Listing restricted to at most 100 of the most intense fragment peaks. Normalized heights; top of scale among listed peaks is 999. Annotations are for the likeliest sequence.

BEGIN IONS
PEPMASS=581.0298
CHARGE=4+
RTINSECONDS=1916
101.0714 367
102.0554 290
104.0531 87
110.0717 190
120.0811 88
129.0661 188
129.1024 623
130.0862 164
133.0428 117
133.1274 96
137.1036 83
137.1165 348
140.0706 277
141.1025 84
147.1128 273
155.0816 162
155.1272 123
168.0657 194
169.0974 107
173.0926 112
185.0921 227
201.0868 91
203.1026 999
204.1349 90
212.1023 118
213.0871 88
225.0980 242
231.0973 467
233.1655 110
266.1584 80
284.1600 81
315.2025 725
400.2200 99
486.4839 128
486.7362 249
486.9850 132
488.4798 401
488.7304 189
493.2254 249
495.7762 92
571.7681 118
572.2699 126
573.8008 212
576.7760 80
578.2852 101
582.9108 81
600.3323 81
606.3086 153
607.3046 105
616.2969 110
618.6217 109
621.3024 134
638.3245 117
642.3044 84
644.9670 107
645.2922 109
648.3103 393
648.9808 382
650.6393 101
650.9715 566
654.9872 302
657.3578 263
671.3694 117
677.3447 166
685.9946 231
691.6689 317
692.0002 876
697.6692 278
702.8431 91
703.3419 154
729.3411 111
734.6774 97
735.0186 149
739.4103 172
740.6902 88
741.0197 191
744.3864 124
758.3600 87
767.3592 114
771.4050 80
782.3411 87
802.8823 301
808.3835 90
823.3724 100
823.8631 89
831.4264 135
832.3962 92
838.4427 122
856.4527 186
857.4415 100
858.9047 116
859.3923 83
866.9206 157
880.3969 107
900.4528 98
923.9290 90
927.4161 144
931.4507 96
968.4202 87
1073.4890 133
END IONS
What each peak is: {"101.0714": "immonium Q", "102.0554": "immonium E", "104.0531": "immonium M", "129.1024": "y1-H2O", "130.0862": "y1-NH3", "147.1128": "y1", "203.1026": "a2", "213.0871": "b2-H2O", "231.0973": "b2", "315.2025": "y3", "573.8008": "y10++", "576.7760": "parent-NH3++++", "578.2852": "y15+++", "621.3024": "y16+++", "638.3245": "y11++", "654.9872": "y17+++", "697.6692": "y18+++", "702.8431": "y12++", "703.3419": "y12++ M+1", "740.6902": "y19+++", "741.0197": "y19+++ M+1", "758.3600": "y13-H2O++", "767.3592": "y13++", "782.3411": "b13++", "802.8823": "y14++", "866.9206": "y15++", "931.4507": "y16++"}
Sequence: TEQTEKAEEETRMENSLPAK (confidence 99%)
PTMs: none
Formula: C94H157N27O39S
Theoretical neutral mass: 2320.0853 Da
Explained intensity: 36%
Protein match: GRB10-interacting GYF protein 2 (GIGYF2, Q6Y7W6)
Position in protein: 402-421
Taxon: Homo sapiens
Precursor neutral mass: 2320.090 Da

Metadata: The material is from Homo sapiens. Enzymatic digestion was performed using trypsin. Tandem mass spectra were obtained by HCD.